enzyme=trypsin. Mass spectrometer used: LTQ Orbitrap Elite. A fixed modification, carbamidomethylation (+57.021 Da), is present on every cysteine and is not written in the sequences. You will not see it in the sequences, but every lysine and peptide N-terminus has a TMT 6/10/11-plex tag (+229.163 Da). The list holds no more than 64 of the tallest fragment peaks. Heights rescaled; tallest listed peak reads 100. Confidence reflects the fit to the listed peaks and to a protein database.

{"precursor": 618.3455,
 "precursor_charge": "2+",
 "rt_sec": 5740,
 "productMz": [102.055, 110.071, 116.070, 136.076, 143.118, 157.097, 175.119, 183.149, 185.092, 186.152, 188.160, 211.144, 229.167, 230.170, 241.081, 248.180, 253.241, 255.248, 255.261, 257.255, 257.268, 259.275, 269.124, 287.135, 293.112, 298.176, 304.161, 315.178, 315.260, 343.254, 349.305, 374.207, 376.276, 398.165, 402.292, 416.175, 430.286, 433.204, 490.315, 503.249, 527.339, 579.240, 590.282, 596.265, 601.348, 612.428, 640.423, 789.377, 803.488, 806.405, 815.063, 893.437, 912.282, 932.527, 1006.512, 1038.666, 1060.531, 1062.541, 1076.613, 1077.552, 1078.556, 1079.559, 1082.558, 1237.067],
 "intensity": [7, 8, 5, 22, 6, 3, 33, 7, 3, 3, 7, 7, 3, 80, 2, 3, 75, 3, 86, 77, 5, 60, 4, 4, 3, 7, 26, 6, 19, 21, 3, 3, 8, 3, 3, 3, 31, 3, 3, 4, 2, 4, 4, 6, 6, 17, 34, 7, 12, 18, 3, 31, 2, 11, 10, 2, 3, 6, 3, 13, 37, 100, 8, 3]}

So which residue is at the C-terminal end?
Arginine [R].

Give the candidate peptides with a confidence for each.
ISPIYEER
ID confidence: secure

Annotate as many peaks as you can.
cleaved tag at 230.170, b4 at 640.423, y1 at 175.119, b2 at 430.286, y7 at 893.437, y2 at 304.161, imm. Y at 136.076, b1 at 343.254, a1 at 315.260, y6 at 806.405, a4 at 612.428, b5 at 803.488, b6 at 932.527, int(SPI) at 298.176, y6-NH3 at 789.377, imm. E at 102.055, y4 at 596.265, y4-NH3 at 579.240, y2-NH3 at 287.135, int(PIYE) at 503.249, y3 at 433.204, y3-NH3 at 416.175, a2 at 402.292, int(PIY) at 374.207, b3 at 527.339

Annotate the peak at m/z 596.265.
For m/z 596.265, the assignment is y4: the last 4 residues (YEER), charge 1+.

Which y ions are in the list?
y1, y2, y3, y4, y6 and y7.